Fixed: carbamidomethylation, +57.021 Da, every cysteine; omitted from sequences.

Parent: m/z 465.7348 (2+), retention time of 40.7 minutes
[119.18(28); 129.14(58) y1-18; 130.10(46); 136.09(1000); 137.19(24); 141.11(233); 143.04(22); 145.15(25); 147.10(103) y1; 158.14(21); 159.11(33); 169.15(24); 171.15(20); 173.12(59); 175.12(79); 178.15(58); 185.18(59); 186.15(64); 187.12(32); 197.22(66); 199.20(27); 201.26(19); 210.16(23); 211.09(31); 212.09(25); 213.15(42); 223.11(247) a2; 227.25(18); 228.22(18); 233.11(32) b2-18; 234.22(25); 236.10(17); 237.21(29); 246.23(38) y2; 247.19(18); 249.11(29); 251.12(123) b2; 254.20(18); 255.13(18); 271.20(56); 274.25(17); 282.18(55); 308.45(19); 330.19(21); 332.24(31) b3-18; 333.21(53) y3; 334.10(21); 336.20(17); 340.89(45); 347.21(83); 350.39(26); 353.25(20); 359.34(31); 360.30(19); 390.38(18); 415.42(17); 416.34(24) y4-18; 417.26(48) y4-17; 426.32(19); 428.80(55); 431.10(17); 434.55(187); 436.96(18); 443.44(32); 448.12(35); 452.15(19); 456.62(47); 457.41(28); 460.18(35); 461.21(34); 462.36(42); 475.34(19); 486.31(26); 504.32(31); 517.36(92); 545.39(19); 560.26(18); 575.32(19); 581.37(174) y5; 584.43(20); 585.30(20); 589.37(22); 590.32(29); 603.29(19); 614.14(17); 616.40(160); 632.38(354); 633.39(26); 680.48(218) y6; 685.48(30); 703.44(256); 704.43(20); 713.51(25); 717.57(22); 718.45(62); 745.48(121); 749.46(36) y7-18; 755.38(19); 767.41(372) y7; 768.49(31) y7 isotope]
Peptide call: YSVM(ox)TSVK
Estimated confidence: very strong
Not ruled out: none in contention
Modified residues: oxidation on M4 | Formula: C40H67N9O14S | Calculated mass: 929.4528 Da | Precursor mass error: +2.4 ppm | Backbone bonds with an ion: 6 of 7 | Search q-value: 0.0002

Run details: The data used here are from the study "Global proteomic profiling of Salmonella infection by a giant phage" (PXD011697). The sample derives from Salmonella phage SPN3US. Sample details: material: cells; medium: M9CA medium with glucose. Digestion of the proteins employed trypsin. Tandem mass spectra were obtained on Orbitrap Fusion Lumos. MS2 resolution: low (0.5 m/z tolerance).